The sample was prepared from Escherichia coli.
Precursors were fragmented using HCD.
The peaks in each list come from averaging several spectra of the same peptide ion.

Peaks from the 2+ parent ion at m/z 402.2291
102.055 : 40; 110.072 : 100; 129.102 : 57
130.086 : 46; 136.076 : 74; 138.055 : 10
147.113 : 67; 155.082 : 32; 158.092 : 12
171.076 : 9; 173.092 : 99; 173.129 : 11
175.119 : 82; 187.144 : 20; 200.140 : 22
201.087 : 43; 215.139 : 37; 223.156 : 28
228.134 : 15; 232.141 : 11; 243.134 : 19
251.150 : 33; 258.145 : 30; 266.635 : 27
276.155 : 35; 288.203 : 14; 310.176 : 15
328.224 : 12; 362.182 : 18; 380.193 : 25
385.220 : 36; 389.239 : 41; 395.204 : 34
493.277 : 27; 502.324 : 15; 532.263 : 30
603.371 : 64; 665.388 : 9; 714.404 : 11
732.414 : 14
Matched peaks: 147.113 is y1 +K, 276.155 is y2 +E, 389.239 is y3 +I, 502.324 is y4 +L, 603.371 is y5 +T, 732.414 is y6 +E, 201.087 is b2 +AE, 129.102 is y1-H2O, 130.086 is y1-NH3, 258.145 is y2-H2O, 714.404 is y6-H2O, 173.092 is a2, 328.224 is internal TLI, 102.055 is Imm-E
Putative peptide: AETLIEK - 70%; AETLLEK - 30%